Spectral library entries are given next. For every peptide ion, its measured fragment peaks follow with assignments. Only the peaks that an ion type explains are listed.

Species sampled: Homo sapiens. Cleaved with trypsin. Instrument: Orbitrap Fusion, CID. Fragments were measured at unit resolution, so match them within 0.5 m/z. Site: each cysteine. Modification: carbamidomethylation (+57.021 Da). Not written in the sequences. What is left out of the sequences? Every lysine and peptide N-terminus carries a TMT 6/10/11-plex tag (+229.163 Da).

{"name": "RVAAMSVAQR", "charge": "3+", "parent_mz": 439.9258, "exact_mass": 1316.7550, "x": [158.13,175.15,193.66,278.87,314.35,374.27,375.28,379.93,423.11,433.93,457.84,468.33,473.01,508.44,539.33,560.27,561.34,572.55,627.41,691.43], "height": [0.06,0.22,0.09,0.09,0.19,0.45,0.06,0.18,1.00,0.78,0.06,0.10,0.92,0.80,0.15,0.56,0.11,0.88,0.06,0.17], "ann": ["y1-NH3","y1","b1++","b3++","b4++","y3","y3 iso1","b5++","b6++","precursor-H2O+++","y9-H2O++","b2-NH3","b7++","b8++","b3-NH3","y5","y5 iso1","b9++","b4","y6"]}
ID confidence: almost certain

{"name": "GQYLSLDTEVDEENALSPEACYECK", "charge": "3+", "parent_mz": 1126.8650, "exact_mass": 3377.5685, "x": [536.32,643.43,665.30,686.91,691.27,828.30,911.97,947.61,1003.59,1006.35,1047.54,1059.26,1196.07,1236.40,1237.46,1276.04,1285.36,1286.40,1335.54,1336.50,1372.49,1373.48,1450.67,1485.66,1486.63], "height": [0.03,0.13,0.03,0.13,0.06,0.05,0.03,1.00,0.11,0.05,0.24,0.08,0.03,0.04,0.02,0.03,0.46,0.19,0.10,0.04,0.33,0.14,0.03,0.05,0.03], "ann": ["y2","y8++","y3","y9++","b4","y4","b14++","b15++","b16++","b7","b17++","y6","b20++","b9","b9 iso1","b21++","y8","y8 iso1","b10","b10 iso1","y9","y9 iso1","b11","y10","y10 iso1"]}
ID confidence: almost certain

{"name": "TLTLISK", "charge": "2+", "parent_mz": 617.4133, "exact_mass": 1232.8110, "x": [303.19,331.27,376.32,377.23,416.35,444.31,463.33,464.35,545.35,546.44,576.45,608.57,630.40,640.41,658.37,689.43,743.58,790.48,903.45], "height": [0.09,0.33,0.49,0.09,0.11,0.36,1.00,0.08,0.50,0.11,0.74,0.97,0.12,0.25,0.62,0.49,0.08,0.74,0.47], "ann": ["a1","b1","y1","y1 iso1","a2","b2","y2","y2 iso1","b3","b3 iso1","y3","precursor-H2O++","a4","b4-H2O","b4","y4","a5","y5","y6"]}
ID confidence: highly likely
Alternatives: TLTLLSK, less likely

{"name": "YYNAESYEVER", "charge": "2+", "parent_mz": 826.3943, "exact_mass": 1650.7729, "x": [393.20,394.19,403.29,528.34,556.27,557.23,670.22,695.20,741.29,782.27,818.08,842.30,870.21,911.14,939.18,940.36,957.12,982.18,1096.12,1103.18,1249.26,1259.27,1348.47,1477.63], "height": [0.35,0.11,0.22,0.09,0.21,0.10,0.26,0.09,0.18,0.52,1.00,0.12,0.45,0.13,0.10,0.27,0.17,0.17,0.18,0.11,0.25,0.28,0.09,0.20], "ann": ["b1","b1 iso1","y3","a2","b2","b2 iso1","b3","y5","b4","y6","precursor-NH3++","a5","b5","y7","b6-H2O","b6-NH3","b6","y8","y9","b7-NH3","b8","y10","b9","b10"]}
ID confidence: almost certain

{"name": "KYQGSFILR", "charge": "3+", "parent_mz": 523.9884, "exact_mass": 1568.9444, "x": [175.10,271.17,294.21,376.01,439.98,468.39,502.76,512.15,518.18,585.46,642.13,692.55,698.72,820.31], "height": [0.11,0.03,0.06,0.11,0.14,0.06,0.06,0.27,0.23,0.91,1.00,0.15,0.53,0.04], "ann": ["y1","y2-NH3","b1++","b2++","b3++","b4++","b5-H2O++","b5++","precursor-H2O+++","b6++","b7++","y6","b8++","y7"]}
ID confidence: almost certain